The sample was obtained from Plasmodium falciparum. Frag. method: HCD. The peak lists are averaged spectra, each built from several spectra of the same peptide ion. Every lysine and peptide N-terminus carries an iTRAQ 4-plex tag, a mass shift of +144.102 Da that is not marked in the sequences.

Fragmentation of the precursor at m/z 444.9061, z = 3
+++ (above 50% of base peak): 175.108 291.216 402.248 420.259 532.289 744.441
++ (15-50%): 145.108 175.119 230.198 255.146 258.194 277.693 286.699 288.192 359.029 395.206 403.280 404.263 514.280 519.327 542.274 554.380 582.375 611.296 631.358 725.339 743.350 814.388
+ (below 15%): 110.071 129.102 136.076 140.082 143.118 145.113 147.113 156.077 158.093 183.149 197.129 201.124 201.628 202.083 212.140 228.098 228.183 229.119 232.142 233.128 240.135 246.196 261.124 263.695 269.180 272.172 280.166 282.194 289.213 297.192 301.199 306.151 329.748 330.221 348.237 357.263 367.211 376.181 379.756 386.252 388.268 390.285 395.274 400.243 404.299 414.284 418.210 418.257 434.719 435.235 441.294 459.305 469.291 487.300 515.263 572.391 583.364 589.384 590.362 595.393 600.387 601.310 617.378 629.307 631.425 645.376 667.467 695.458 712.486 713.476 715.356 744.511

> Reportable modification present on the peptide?
Nope.

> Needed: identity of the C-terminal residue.
Lysine (K).

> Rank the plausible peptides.
SYFSNAVEK
Confidence: 0.99

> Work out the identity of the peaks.
  420.259 y2
  291.216 y1
  402.248 y2-18
  743.350 b5
  145.108 intact tag
  542.274 b3
  611.296 b4-18
  395.206 b2
  519.327 y3
  514.280 a3
  814.388 b6
  725.339 b5-18
  629.307 b4
  232.142 b1
  136.076 immonium Y
  715.356 a5
  201.628 y2-18^2
  590.362 y4
  367.211 a2
  601.310 a4

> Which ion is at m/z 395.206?
The ion observed at m/z 395.206 is b2. It represents the first 2 residues (SY), charge 1+.

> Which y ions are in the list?
y1, y2, y3 and y4.

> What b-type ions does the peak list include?
b1, b2, b3, b4, b5 and b6.